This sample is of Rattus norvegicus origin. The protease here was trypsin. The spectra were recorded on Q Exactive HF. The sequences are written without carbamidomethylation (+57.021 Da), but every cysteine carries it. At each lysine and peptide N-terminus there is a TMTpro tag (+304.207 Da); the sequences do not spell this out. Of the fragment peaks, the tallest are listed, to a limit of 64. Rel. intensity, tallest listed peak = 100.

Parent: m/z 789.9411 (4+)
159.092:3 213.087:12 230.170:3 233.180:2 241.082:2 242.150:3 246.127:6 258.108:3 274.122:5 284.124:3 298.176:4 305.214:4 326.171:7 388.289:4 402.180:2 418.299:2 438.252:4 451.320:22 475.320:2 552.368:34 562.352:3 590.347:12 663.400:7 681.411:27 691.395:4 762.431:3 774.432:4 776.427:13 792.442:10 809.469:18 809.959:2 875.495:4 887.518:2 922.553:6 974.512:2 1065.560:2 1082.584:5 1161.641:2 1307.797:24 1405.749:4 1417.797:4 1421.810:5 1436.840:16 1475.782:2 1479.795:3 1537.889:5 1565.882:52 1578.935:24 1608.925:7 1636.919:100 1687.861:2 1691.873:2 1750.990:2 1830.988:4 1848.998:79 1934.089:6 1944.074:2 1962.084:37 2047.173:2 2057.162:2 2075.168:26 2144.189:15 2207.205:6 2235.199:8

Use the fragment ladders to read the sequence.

The precursor's neutral mass is 3155.735 Da, given m/z 789.9411 and charge 4+.

The y series is read from the C-terminus and starts from water plus a proton (19.018):
y1 451.320: +432.302 = K(+304.21)
y2 552.368: +101.048 = T
y3 681.411: +129.043 = E
y4 809.469: +128.058 = Q
y5 922.553: +113.084 = L/I
y6 1082.584: +160.031 = C(+57.02)
Between the last y ion and the whole peptide (MH+): 2074.16 = a gap (residues unknown)

b series, N-terminal residue first, counted from a proton (1.007):
b2 475.320: +474.313 = possibly A + V, or G + L/I, after taking off the terminal +304.21
b3 590.347: +115.027 = D
b4 776.427: +186.080 = W
b5 875.495: +99.068 = V
b6 1307.797: +432.302 = K(+304.21)
b7 1436.840: +129.043 = E
b8 1565.882: +129.042 = E
b9 1636.919: +71.037 = A
b11 1848.998: +212.079 = possibly D + P
b12 1962.084: +113.086 = L/I
b13 2075.168: +113.084 = L/I
b14 2235.199: +160.031 = C(+57.02)

Result: <gap 474.313>DWVKEEA<gap 212.079>LLCLQETK, incomplete where a mass is shown. Read L as L or I.

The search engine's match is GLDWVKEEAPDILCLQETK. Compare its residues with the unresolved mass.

Gap 474.313 -> (tmtpro)-GL (474.313)
Gap 212.079 -> PD (212.080)
The peptide's calculated mass is 3155.736 Da.

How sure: 99%
Fragment ions: {"imm(W)": 159.092, "internal PD": 213.087, "internal LQ": 242.150, "internal LC-CO": 246.127, "internal QE": 258.108, "internal LC": 274.122, "internal APD": 284.124, "cleaved tag": 305.214, "internal PDI": 326.171, "internal CLQ": 402.180, "y1": 451.320, "b2": 475.320, "y2": 552.368, "a3": 562.352, "b3": 590.347, "y3-H2O": 663.400, "y3": 681.411, "internal KEE": 691.395, "internal KEEA": 762.431, "b4": 776.427, "y4-NH3": 792.442, "y4": 809.469, "b9-H2O^2": 809.959, "b5": 875.495, "y5": 922.553, "y6-NH3": 1065.560, "y6": 1082.584, "b6": 1307.797, "b7": 1436.840, "a8": 1537.889, "b8": 1565.882, "a9": 1608.925, "b9": 1636.919, "b11-H2O": 1830.988, "b11": 1848.998, "a12": 1934.089, "b12-H2O": 1944.074, "b12": 1962.084, "a13": 2047.173, "b13-H2O": 2057.162, "b13": 2075.168, "a14": 2207.205, "b14": 2235.199}